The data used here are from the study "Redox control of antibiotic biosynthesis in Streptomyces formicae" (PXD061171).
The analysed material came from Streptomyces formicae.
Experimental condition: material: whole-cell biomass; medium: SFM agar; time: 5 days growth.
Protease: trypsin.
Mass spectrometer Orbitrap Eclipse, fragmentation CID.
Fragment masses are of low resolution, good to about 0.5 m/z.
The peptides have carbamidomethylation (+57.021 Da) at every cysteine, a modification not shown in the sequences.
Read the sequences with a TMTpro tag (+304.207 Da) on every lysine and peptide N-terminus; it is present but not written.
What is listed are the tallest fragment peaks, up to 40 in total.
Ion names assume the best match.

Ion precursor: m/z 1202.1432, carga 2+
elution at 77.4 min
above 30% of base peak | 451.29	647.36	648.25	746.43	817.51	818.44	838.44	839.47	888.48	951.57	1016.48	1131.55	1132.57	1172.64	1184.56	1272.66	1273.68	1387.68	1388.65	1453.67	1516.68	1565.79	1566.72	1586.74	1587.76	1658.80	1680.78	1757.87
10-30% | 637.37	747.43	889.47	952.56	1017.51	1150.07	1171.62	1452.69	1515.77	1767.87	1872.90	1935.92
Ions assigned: 451.29: y1+, 637.37: y2+, 647.36: b3+, 648.25: b3+ M+1, 746.43: b4+, 747.43: b4+ M+1, 817.51: b5+, 818.44: b5+ M+1, 838.44: y4+, 888.48: b6+, 889.47: b6+ M+1, 951.57: y5+, 952.56: y5+ M+1, 1016.48: b7+, 1017.51: b7+ M+1, 1131.55: b8+, 1132.57: b8+ M+1, 1171.62: y7+, 1272.66: y8+, 1387.68: y9+, 1452.69: b11+, 1515.77: y10+, 1565.79: b12+, 1586.74: y11+, 1935.92: b15-NH3+
Suggested sequence: VQDVAAQDTGYINSWK
Estimated confidence: 0.99
Mods: only the fixed ones; Molecular formula: C95[13C]14H169N23[15N]4O33; Precursor error: -0.4 ppm; Share of listed intensity explained: 58%; Bond coverage: 11 of 15; Order not fixed by the main ion series: V1-D3, G10-Y11, N13-S14